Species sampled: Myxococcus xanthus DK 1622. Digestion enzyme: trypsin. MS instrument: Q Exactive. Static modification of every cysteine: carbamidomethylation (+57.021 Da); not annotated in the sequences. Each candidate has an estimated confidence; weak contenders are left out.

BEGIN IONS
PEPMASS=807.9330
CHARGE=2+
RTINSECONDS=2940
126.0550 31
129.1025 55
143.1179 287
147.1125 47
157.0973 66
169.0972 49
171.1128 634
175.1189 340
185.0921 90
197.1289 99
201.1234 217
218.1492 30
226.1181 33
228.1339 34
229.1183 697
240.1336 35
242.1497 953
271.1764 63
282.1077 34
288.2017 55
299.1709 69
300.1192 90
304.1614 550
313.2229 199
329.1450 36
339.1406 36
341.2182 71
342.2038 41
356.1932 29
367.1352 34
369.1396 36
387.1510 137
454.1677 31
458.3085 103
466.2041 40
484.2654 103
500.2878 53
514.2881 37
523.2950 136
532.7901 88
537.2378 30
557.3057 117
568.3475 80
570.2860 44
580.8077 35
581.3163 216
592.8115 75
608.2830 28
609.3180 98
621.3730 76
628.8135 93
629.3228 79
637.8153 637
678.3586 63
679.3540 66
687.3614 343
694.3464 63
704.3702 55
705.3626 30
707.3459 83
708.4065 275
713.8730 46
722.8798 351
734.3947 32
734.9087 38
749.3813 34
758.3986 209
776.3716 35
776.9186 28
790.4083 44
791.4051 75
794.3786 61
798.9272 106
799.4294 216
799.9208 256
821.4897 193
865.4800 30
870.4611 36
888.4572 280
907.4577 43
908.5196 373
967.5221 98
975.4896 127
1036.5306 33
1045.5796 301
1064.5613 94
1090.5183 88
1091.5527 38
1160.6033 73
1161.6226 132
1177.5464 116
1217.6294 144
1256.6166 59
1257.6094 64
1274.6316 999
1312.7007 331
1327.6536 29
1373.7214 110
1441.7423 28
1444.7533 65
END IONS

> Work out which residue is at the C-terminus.
R, arginine.

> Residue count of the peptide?
16 residues long.

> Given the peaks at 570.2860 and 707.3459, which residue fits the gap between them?
The distance between the peaks is 137.0599, which fits the residue mass of histidine (H), 137.0589.

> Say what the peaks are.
{"y1 +R": 175.1189, "y2 +I": 288.2017, "y4 +GI": 458.3085, "y5 +Y": 621.3730, "y6 +S": 708.4065, "y7 +I": 821.4897, "y8 +S": 908.5196, "y9 +H": 1045.5796, "y9^2+": 523.2950, "y10 +D": 1160.6033, "y10^2+": 580.8077, "y11 +G": 1217.6294, "y11^2+": 609.3180, "y13 +VG": 1373.7214, "y13^2+": 687.3614, "y14 +A": 1444.7533, "y14^2+": 722.8798, "y15^2+ +A": 758.3986, "b2 +VA": 171.1128, "b3 +A": 242.1497, "b4 +V": 341.2182, "b7 +GGD": 570.2860, "b8 +H": 707.3459, "b9 +S": 794.3786, "b10 +I": 907.4577, "b14": 1327.6536, "y2-17": 271.1764, "y9-18^2+": 514.2881, "y12-17": 1257.6094, "y13-18^2+": 678.3586, "y14-18^2+": 713.8730, "b9-18": 776.3716, "a2": 143.1179, "a4": 313.2229, "a8": 679.3540, "parent-18^2+": 798.9272, "internal-VG-28": 129.1025, "internal-VG": 157.0973, "internal-SI": 201.1234, "internal-AVG": 228.1339, "internal-AAVG": 299.1709, "internal-VGGD": 329.1450, "internal-GGDH": 367.1352}

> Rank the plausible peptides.
VAAVGGDHSISYGIIR (secure)
Probably co-isolated: VEIPSDSPSFGPANAK/2 at m/z 808.40, with y1 147.1125, y2 218.1492, b2 229.1183, b3 342.2038, y6 557.3057, y7 704.3702, y8 791.4051, y9 888.4572, y10 975.4896, y11 1090.5183, y12 1177.5464